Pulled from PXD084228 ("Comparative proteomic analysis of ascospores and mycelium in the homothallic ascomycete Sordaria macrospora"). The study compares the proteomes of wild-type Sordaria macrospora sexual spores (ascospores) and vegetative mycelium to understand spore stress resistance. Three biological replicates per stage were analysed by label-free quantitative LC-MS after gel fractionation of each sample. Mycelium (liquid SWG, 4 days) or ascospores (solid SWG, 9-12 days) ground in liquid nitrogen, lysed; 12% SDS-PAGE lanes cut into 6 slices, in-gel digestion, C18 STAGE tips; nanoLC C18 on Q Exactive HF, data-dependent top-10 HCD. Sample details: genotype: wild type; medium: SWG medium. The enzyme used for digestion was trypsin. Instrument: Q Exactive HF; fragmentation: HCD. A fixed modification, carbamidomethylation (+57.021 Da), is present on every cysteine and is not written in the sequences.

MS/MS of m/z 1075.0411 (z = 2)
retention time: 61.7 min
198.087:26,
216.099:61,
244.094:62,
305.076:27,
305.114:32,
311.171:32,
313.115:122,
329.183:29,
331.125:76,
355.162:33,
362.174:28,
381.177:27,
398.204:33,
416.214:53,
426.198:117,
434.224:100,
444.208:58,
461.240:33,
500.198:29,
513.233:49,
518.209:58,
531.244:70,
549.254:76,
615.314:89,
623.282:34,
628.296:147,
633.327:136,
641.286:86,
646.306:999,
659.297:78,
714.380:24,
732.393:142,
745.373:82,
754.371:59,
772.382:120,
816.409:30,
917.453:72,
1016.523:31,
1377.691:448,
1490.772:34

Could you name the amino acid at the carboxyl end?
K = lysine.

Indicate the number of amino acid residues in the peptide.
The peptide has 21 residues.

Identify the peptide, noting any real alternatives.
DGASLSQIPTYVTAVPN(deam)GTEK - 0.99

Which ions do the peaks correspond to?
434.22  y4
549.25  y5
646.31  y6
745.37  y7
816.41  y8
917.45  y9
1016.52  y10
1377.69  y13
1490.77  y14
244.09  b3
331.13  b4
444.21  b5
531.24  b6
659.30  b7
772.38  b8
416.21  y4-H2O
628.30  y6-H2O
313.12  b4-H2O
426.20  b5-H2O
513.23  b6-H2O
641.29  b7-H2O
754.37  b8-H2O
216.10  a3
311.17  int(LSQ-H2O)
329.18  int(LSQ)
362.17  int(PTY)
461.24  int(PTYV)
500.20  int(PN(deam)GTE)
633.33  int(PTYVTA)

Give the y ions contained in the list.
y4, y5, y6, y7, y8, y9, y10, y13 and y14.

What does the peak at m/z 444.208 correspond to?
m/z 444.208, ion b5, the first 5 residues (DGASL), charge 1+.

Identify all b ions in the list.
b3, b4, b5, b6, b7 and b8.